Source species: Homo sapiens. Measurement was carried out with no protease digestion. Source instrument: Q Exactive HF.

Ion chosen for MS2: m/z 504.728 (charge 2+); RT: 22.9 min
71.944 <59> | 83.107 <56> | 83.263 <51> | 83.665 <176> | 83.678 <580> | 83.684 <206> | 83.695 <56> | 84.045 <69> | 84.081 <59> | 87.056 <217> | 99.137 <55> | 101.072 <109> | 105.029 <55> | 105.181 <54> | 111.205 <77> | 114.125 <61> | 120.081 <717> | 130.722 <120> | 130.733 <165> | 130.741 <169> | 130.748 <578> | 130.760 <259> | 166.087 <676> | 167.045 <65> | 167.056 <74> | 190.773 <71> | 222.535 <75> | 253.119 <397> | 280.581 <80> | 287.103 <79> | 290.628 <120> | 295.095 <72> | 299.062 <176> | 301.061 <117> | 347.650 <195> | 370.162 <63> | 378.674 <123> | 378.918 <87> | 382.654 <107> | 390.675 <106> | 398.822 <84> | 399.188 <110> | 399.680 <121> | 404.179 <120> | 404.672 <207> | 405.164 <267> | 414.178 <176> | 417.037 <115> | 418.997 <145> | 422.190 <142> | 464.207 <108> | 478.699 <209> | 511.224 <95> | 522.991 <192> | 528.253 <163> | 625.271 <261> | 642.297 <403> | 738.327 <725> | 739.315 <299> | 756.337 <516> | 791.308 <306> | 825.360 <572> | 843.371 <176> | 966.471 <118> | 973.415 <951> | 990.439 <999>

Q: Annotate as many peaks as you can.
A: y1 = 166.087 | y2 = 253.119 | b5 = 528.253 | b6 = 642.297 | b7 = 756.337 | b7 2+ = 378.674 | b8 = 843.371 | b8 2+ = 422.190 | b5-NH3 = 511.224 | b6-NH3 = 625.271 | b7-H2O = 738.327 | b7-NH3 = 739.315 | b7-NH3 2+ = 370.162 | b8-H2O = 825.360 | a1 = 101.072 | immonium E-H2O = 84.045 | immonium N = 87.056 | immonium F = 120.081

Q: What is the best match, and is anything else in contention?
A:
* QERGGNNSF | 99%